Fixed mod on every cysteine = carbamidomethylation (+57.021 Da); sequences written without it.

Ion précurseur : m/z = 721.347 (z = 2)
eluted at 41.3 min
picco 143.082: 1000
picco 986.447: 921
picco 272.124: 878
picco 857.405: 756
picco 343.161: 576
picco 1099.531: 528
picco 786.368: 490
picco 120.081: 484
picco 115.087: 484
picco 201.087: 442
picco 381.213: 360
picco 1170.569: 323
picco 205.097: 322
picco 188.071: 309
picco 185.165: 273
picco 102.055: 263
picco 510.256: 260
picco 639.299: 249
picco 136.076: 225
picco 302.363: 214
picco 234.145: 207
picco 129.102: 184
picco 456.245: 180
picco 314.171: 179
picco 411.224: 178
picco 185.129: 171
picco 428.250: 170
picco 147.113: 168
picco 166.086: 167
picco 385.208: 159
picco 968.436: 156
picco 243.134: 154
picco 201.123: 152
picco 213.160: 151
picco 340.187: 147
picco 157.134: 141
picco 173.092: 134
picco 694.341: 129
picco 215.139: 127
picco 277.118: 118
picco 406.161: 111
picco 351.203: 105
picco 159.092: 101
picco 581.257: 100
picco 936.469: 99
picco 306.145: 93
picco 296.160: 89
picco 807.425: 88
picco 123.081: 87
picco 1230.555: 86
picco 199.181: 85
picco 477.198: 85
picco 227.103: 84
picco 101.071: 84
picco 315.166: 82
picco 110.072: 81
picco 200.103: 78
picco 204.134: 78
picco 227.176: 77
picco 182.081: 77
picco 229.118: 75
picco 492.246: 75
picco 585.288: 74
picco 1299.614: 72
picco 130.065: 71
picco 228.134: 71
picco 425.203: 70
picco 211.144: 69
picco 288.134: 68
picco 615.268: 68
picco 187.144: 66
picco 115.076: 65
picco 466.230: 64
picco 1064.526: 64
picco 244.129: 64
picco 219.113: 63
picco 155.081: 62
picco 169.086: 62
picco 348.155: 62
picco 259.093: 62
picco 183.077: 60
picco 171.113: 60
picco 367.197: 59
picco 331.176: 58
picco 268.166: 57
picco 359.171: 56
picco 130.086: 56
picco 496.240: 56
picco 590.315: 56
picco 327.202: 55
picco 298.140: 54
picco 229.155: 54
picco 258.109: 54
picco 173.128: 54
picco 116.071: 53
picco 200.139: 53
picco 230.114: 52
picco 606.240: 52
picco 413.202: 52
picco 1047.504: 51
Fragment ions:
imm E 102.055
a2 115.087
imm F 120.081
y1-H2O 129.102
y1-NH3 130.086
b2 143.082
y1 147.113
int AL-CO 157.134
int AE-CO 173.092
int AE-H2O 183.077
int AL 185.129
int AE 201.087
int LE-CO 215.139
int AF 219.113
y2 234.145
int LE 243.134
a3 244.129
int EE 259.093
b3 272.124
int FE 277.118
int EAL-H2O 296.160
int EAL 314.171
a4 315.166
b4 343.161
int EAF 348.155
y3 381.213
int AEAL 385.208
int FEE 406.161
a5 428.250
b5 456.245
int EAFE 477.198
y4-H2O 492.246
y4 510.256
b6 585.288
y5 639.299
y6 786.368
y7 857.405
y8-H2O 968.436
y8 986.447
y9 1099.531
y10 1170.569
y11 1299.614
Call: AAEALEAFEEFSK
Certainty: almost certain, 99%
Molecular formula: C65H96N14O23; Calculated monoisotopic mass: 1440.6773 Da; Explained intensity: 67%; Precursor neutral mass: 1440.679 Da; Residues the ladder does not order: none

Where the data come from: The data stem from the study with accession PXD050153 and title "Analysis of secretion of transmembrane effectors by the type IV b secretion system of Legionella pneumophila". Origin (species): Legionella pneumophila. Digestion was done with trypsin. Spectra were recorded on Q Exactive using HCD fragmentation.